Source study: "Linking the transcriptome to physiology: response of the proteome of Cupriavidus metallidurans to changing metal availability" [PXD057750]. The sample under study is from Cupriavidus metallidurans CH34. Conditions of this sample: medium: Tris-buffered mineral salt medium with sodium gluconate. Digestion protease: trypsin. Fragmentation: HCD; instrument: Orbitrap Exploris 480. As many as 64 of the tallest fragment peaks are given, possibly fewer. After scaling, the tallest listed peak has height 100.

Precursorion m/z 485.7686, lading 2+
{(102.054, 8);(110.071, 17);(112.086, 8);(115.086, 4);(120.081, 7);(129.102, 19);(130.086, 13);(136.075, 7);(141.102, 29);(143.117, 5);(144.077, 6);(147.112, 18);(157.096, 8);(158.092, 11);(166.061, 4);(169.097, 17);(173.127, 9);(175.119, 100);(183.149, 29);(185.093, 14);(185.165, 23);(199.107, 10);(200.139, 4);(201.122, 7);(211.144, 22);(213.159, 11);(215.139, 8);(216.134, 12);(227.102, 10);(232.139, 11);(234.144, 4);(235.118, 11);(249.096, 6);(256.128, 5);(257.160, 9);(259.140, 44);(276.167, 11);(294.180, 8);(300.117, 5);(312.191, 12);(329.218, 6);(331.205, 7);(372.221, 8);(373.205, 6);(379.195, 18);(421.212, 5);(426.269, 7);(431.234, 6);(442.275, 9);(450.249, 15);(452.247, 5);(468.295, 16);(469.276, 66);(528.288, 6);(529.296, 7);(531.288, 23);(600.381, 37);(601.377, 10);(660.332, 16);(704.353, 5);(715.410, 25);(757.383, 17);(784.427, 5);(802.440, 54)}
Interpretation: APSN[Deamidated]LGVVGR
Est. probability: 0.99
Calculated monoisotopic mass: 969.5243 Da
Share of listed intensity explained: 35%
Protein: UTP--glucose-1-phosphate uridylyltransferase (galU, Q1LK18)
Species: Cupriavidus metallidurans
Order taken from the database: L5-V7
Explained peaks:
{(102.054, 8) = ?;(110.071, 17) = ?;(112.086, 8) = immonium R-NH3;(115.086, 4) = ?;(120.081, 7) = ?;(129.102, 19) = ?;(130.086, 13) = ?;(136.075, 7) = ?;(141.102, 29) = a2;(143.117, 5) = ?;(144.077, 6) = ?;(147.112, 18) = ?;(157.096, 8) = ?;(158.092, 11) = y1-NH3;(166.061, 4) = ?;(169.097, 17) = b2;(173.127, 9) = ?;(175.119, 100) = y1;(183.149, 29) = ?;(185.093, 14) = ?;(185.165, 23) = ?;(199.107, 10) = ?;(200.139, 4) = ?;(201.122, 7) = ?;(211.144, 22) = ?;(213.159, 11) = ?;(215.139, 8) = ?;(216.134, 12) = ?;(227.102, 10) = ?;(232.139, 11) = y2;(234.144, 4) = ?;(235.118, 11) = ?;(249.096, 6) = ?;(256.128, 5) = b3;(257.160, 9) = ?;(259.140, 44) = ?;(276.167, 11) = ?;(294.180, 8) = ?;(300.117, 5) = internal-PSN[Deamidated];(312.191, 12) = ?;(329.218, 6) = ?;(331.205, 7) = y3;(372.221, 8) = ?;(373.205, 6) = ?;(379.195, 18) = ?;(421.212, 5) = ?;(426.269, 7) = ?;(431.234, 6) = ?;(442.275, 9) = ?;(450.249, 15) = y9 2+;(452.247, 5) = ?;(468.295, 16) = ?;(469.276, 66) = ?;(528.288, 6) = ?;(529.296, 7) = ?;(531.288, 23) = ?;(600.381, 37) = y6;(601.377, 10) = ?;(660.332, 16) = ?;(704.353, 5) = ?;(715.410, 25) = y7;(757.383, 17) = ?;(784.427, 5) = y8-H2O;(802.440, 54) = y8}